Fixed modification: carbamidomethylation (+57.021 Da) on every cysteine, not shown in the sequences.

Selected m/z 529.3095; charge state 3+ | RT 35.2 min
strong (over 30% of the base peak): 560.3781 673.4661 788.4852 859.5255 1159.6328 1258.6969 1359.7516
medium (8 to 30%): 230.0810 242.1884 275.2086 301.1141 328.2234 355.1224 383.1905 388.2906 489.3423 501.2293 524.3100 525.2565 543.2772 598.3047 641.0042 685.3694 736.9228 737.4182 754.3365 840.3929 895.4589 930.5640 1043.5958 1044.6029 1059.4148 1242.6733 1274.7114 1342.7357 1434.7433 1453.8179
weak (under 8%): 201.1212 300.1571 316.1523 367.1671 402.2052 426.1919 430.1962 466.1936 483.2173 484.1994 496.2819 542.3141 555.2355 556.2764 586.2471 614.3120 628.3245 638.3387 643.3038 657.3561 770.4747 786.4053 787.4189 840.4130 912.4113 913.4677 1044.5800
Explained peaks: 275.21 y2 | 388.29 y3 | 489.34 y4 | 560.38 y5 | 673.47 y6 | 788.49 y7 | 859.53 y8 | 930.56 y9 | 1044.60 y10 | 1159.63 y11 | 1258.70 y12 | 1359.75 y13 | 736.92 y14(2+) | 328.22 b3 | 542.31 b5 | 913.47 b9 | 770.47 y7-H2O | 1342.74 y13-NH3 | 524.31 b5-H2O | 638.34 b6-H2O | 895.46 b9-H2O | 242.19 LK internal | 300.16 ADL internal | 301.11 DNA internal | 316.15 TVD internal | 430.20 TVDN internal | 737.42 y14(2+)+i
Possible identities:
1. ILTVDNAADLATLKK [0.99]
Calculated monoisotopic mass: 1584.9087 Da | Error: -1.3 ppm | Bonds covered: 13 of 14 | Protein: Peptide deformylase (def, B8GYE3) | Taxon: Caulobacter vibrioides | Residues the ladder does not order: none

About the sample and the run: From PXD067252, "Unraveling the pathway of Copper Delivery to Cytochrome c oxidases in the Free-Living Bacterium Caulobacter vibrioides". Sample organism: Caulobacter vibrioides NA1000. Recorded for this sample: strain: NA1000; material: whole cells. The enzyme used for digestion was trypsin. The mass spectrometer was timsTOF Pro.